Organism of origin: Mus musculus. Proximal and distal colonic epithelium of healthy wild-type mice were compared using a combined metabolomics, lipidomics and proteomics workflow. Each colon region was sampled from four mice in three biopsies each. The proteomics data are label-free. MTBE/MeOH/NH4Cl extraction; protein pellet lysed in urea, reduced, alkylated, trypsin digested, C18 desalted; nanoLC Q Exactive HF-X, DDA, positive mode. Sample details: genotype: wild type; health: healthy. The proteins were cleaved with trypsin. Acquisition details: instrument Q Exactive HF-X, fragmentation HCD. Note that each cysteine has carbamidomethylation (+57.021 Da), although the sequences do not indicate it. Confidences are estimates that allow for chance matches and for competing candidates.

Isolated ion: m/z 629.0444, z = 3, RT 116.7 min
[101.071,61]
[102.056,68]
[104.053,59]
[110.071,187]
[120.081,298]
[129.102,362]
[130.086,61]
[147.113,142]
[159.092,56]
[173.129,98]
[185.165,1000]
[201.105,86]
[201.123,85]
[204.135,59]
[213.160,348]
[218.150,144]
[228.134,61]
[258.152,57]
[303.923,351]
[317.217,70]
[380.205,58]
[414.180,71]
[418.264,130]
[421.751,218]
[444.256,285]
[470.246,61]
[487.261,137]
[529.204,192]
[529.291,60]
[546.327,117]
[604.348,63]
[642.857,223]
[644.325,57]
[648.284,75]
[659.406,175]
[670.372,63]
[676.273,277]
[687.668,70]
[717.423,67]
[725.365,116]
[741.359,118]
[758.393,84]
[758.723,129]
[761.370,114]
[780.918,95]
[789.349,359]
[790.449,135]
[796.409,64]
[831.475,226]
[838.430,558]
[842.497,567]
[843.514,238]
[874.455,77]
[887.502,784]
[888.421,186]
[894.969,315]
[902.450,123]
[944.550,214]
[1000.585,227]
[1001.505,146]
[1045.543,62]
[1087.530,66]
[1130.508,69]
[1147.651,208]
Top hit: KAFGSILNLVPLAESVVK [90%]
Modified residues: none
Formula: C88H149N21O24
Theoretical neutral mass: 1884.1084 Da
Share of listed intensity explained: 21%
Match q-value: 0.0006
Source protein: Thymidine kinase, cytosolic (Tk1, P04184)
Residues whose order the peaks leave open: K1-I6, P11-S15
Peak assignments: 147.113 (y1); 173.129 (y3++); 842.497 (y8); 421.751 (y8++); 604.348 (b6); 717.423 (b7); 831.475 (b8); 944.550 (b9); 129.102 (y1-H2O); 130.086 (y1-NH3); 102.056 (Imm-E); 120.081 (Imm-F)
Probable co-eluting peptide: VLDFEHFLPMLQTVAK, charge 3, m/z 630.01; its peaks: 213.160 (b2); 218.150 (y2); 317.217 (y3); 418.264 (y4); 546.327 (y5); 659.406 (y6); 741.359 (b6); 790.449 (y7); 887.502 (y8); 888.421 (b7); 1000.585 (y9); 1001.505 (b8); 1147.651 (y10)